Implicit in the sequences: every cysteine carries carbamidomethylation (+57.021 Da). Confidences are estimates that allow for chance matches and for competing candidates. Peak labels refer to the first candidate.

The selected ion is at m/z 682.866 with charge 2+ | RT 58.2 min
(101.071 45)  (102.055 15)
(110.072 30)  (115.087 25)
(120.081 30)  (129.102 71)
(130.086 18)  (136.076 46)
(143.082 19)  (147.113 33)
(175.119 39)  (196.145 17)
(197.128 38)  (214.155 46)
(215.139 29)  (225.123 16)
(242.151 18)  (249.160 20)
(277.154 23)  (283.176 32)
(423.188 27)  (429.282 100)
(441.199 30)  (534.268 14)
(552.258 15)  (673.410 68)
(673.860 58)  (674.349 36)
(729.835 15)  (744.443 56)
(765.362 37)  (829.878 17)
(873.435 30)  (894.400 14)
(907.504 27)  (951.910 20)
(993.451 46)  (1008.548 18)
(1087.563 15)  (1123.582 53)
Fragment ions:
429.282,y4
129.102,y1-H2O
673.410,y6
673.860,parent-H2O²⁺
744.443,y7
1123.582,y10
136.076,imm Y
214.155,a2
101.071,a1
674.349,parent-NH3²⁺
147.113,y1
283.176,int(PGK)
120.081,imm F
441.199,b4-NH3
907.504,y8
1008.548,y9
130.086,y1-NH3
242.151,b2
225.123,b2-NH3
Rank 1: QLDTYAPFPGKK
Probability correct: 0.99
Competing matches: none
PTMs: none | Chemical formula: C64H97N15O18 | Calculated monoisotopic mass: 1363.7136 Da | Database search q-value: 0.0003 | Protein: Nuclear pore complex protein Nup205 (NUP205, Q92621) | Residues: 829-840 | Neutral mass: 1363.717 Da

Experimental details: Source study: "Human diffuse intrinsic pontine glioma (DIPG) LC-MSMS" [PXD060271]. Material from Homo sapiens was analysed. Experimental condition: material: cells; extract: anti-Flag immunoprecipitation. The peptides come from proteins digested with trypsin. The mass spectrometer used was Q Exactive HF, with HCD as the fragmentation method.